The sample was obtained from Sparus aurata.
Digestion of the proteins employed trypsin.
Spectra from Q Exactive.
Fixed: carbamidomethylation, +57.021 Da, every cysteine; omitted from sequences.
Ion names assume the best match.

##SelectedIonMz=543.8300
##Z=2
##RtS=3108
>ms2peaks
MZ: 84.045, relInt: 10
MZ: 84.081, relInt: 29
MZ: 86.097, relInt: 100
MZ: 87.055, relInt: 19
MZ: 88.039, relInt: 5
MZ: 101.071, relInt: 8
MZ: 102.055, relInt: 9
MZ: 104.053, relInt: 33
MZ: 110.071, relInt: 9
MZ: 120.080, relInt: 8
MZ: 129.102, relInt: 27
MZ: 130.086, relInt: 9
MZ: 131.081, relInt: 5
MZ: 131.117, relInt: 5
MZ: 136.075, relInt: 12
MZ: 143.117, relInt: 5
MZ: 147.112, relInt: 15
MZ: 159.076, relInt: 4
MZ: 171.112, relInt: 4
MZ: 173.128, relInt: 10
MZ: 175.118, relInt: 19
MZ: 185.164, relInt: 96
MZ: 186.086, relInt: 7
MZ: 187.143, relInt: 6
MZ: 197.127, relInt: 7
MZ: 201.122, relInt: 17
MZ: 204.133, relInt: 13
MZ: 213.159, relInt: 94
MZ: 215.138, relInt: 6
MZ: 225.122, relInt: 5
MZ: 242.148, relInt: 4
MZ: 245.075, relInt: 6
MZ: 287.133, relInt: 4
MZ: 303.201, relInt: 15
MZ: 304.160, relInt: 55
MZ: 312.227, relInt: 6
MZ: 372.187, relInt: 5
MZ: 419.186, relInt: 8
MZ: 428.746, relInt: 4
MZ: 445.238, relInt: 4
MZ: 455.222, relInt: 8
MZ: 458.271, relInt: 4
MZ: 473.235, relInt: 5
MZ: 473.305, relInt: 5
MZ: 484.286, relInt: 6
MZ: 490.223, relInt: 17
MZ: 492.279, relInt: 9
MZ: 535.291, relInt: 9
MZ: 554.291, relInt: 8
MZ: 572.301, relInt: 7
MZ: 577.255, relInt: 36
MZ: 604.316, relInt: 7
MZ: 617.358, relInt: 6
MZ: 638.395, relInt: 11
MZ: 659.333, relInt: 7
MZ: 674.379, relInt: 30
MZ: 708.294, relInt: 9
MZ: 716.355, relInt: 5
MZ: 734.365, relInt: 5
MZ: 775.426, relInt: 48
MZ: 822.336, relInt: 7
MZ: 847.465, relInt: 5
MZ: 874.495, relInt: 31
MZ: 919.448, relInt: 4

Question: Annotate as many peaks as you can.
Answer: 86.097 L/I immonium, 185.164 a2, 213.159 b2, 775.426 y9, 874.495 y10, 674.379 y8, 84.081 K-NH3 immonium, 129.102 y1-H2O, 201.122 int. VT, 303.201 y3, 147.112 y1, 204.133 y2, 173.128 int. VT-CO, 130.086 y1-NH3, 312.227 b3, 617.358 y7, 143.117 int. GL-CO, 131.081 int. TG-CO, 473.305 y5, 159.076 int. TG, 171.112 int. GL, 428.746 y10-H2O^2+

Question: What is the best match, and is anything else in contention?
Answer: VLVTGGSGLVGK [near certain, 99%]

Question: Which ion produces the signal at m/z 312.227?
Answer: For m/z 312.227, the assignment is b3: the first 3 residues (VLV), charge 1+.

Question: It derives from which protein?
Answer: GDP-L-fucose synthase (GFUS, A0A671VRG1), residues 62 to 73.

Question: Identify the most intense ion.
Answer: The signal at m/z 86.097 corresponds to L/I immonium, namely the immonium ion of leucine or isoleucine.